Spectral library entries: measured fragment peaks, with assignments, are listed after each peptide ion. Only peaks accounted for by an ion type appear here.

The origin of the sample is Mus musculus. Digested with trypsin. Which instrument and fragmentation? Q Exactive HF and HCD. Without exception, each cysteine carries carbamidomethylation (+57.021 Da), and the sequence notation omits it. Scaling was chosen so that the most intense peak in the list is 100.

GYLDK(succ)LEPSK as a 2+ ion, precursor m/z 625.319
129.102	11	y1-H2O
130.086	5	y1-NH3
136.075	51	immonium Y
147.113	15	y1
185.093	4	int PS
193.097	100	a2
201.123	5	int LD-CO
216.133	6	y2-H2O
221.092	36	b2
229.118	4	int LD
234.144	16	y2
313.187	7	y3-H2O
314.204	2	int K(succ)L-CO
331.197	93	y3
334.175	4	b3
342.203	3	int K(succ)L
344.144	11	int DK(succ)
442.229	18	y4-H2O
449.203	3	b4
457.229	14	int LDK(succ)
460.239	13	y4
471.243	4	int K(succ)LE
515.272	2	y8 2+
570.315	2	int LDK(succ)L
573.324	12	y5
586.275	4	int DK(succ)LE
659.303	2	b5-H2O
801.434	10	y6
899.435	2	y7-NH3
916.461	23	y7
1029.545	12	y8
Conf.: high

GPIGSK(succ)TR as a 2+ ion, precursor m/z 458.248
127.087	83	a2
155.081	100	b2
158.093	1	y1-NH3
175.119	10	y1
183.149	13	int PI-CO
211.144	3	int PI
240.171	9	a3
250.154	3	b3-H2O
259.140	1	y2-NH3
268.166	4	b3
276.166	4	y2
297.192	1	a4
325.189	2	b4
355.159	2	int GSK(succ)-H2O
373.173	1	int GSK(succ)
429.738	4	y7 2+
504.277	3	y3
591.309	11	y4
630.319	4	y5-H2O
648.331	82	y5
743.407	1	y6-H2O
761.415	30	y6
Conf.: high

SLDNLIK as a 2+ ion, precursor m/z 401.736
129.102	89	y1-H2O
130.086	85	y1-NH3
147.113	100	y1
183.112	10	b2-H2O
201.123	7	b2
260.196	48	y2
298.141	17	b3-H2O
316.150	42	b3
341.217	15	int NLI
343.162	7	int LDN
373.281	10	y3
412.183	9	b4-H2O
430.192	42	b4
470.297	10	y4-NH3
487.324	50	y4
543.277	13	b5
715.438	6	y6
Conf.: high

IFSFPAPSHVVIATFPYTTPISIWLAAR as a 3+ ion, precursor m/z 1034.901
110.072	16	immonium H
120.081	100	immonium F
136.076	34	immonium Y
159.092	10	immonium W
175.119	16	y1
183.112	8	int IS-H2O
183.150	15	int PI-CO
185.092	14	int PS
201.124	7	int IS
211.143	10	int PI
233.129	41	int PY-CO
233.164	34	a2
235.107	11	int FS
245.128	8	int FP
261.123	34	int PY
261.159	34	b2
330.181	27	b3-H2O
344.159	25	int PYT-H2O
348.192	20	b3
362.168	18	int PYT
430.277	8	y4
477.249	9	b4-H2O
520.288	8	int PSHVV
589.307	13	int PAPSHV
616.354	14	y5
816.478	21	y7
929.542	8	y8
1026.608	83	y9
1083.580	9	b10
1127.643	19	y10
1182.615	13	b11
1228.713	20	y11
1391.759	7	y12
1392.769	9	y12 isotope
1488.820	43	y13
1489.819	47	y13 isotope
Conf.: high